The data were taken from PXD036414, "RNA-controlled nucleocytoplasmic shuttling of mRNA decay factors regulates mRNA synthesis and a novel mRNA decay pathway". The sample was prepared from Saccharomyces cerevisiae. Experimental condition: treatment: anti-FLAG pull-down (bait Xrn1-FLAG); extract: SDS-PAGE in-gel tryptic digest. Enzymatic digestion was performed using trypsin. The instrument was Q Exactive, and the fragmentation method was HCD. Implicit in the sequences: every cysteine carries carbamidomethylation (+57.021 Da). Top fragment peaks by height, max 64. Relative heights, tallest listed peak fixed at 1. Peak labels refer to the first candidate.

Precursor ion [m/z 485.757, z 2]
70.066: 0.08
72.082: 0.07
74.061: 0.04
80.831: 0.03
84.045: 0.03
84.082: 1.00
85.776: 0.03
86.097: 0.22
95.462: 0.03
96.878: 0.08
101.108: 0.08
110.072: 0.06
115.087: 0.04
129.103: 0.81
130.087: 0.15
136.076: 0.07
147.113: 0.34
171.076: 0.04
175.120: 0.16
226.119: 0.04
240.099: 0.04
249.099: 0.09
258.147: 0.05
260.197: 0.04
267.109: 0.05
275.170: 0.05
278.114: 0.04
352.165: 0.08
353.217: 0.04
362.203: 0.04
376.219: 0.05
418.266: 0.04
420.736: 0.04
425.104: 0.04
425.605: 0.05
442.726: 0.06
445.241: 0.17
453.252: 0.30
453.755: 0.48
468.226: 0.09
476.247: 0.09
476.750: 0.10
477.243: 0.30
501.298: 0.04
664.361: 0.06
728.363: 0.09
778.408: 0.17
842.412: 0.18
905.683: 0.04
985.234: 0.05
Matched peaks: 147.11 y1, 260.20 y2, 418.27 y4, 728.36 y6, 842.41 y7, 129.10 y1-18, 130.09 y1-17, 778.41 y7-64, 226.12 b2-17, 101.11 a1, 453.76 p-64^2, 476.75 p-18^2, 477.24 p-17^2, 84.08 immonium K-17, 86.10 immonium L/I, 136.08 immonium Y
Top candidate: KNYM[+15.9949]ASLK, probability 0.99
PTMs: oxidation on M4 | Explained intensity: 64% | Observed mass: 969.499 Da | Residues the ladder does not order: Y3-M4, A5-S6